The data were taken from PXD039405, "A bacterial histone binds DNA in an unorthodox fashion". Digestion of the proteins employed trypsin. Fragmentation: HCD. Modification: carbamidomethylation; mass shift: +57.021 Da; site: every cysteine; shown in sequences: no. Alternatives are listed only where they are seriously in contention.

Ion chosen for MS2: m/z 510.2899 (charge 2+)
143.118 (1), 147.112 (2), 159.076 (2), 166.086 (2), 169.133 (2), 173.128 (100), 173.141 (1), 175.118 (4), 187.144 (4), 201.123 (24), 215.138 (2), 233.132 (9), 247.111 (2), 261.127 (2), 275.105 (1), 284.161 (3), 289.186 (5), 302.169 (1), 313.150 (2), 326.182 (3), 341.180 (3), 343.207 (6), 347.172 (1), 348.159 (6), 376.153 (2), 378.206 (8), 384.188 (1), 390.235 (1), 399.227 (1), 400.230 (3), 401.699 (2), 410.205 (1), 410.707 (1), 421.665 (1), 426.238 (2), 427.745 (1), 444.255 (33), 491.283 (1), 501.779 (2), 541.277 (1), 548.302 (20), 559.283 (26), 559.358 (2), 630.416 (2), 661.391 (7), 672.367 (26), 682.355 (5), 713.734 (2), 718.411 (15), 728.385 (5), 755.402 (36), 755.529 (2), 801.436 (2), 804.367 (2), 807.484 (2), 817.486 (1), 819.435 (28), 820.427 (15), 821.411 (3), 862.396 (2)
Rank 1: SLTGIGTTAAK 0.99
Chemical formula: C43H78N12O16
Calculated mass: 1018.5659 Da
Backbone bonds with an ion: 8 of 10
From protein: Transglycosylase SLT domain-containing protein (B9G79_05610, A0A1Z3N6Q1)
Species: Bdellovibrio bacteriovorus
Neutral mass: 1018.565 Da
Residues the ladder does not order: S1-L2
Ion assignments:
143.118 1 ?
147.112 2 y1
159.076 2 internal TG
166.086 2 ?
169.133 2 ?
173.128 100 a2
173.141 1 ?
175.118 4 ?
187.144 4 internal LT-CO
201.123 24 b2
215.138 2 internal LT
233.132 9 ?
247.111 2 ?
261.127 2 ?
275.105 1 ?
284.161 3 b3-H2O
289.186 5 y3
302.169 1 b3
313.150 2 ?
326.182 3 ?
341.180 3 b4-H2O
343.207 6 ?
347.172 1 ?
348.159 6 ?
376.153 2 ?
378.206 8 ?
384.188 1 ?
390.235 1 y4
399.227 1 ?
400.230 3 ?
401.699 2 ?
410.205 1 ?
410.707 1 ?
421.665 1 ?
426.238 2 ?
427.745 1 ?
444.255 33 ?
491.283 1 y5
501.779 2 precursor-NH3++
541.277 1 ?
548.302 20 y6
559.283 26 ?
559.358 2 ?
630.416 2 ?
661.391 7 y7
672.367 26 ?
682.355 5 ?
713.734 2 ?
718.411 15 y8
728.385 5 ?
755.402 36 ?
755.529 2 ?
801.436 2 y9-H2O
804.367 2 ?
807.484 2 ?
817.486 1 ?
819.435 28 ?
820.427 15 ?
821.411 3 ?
862.396 2 ?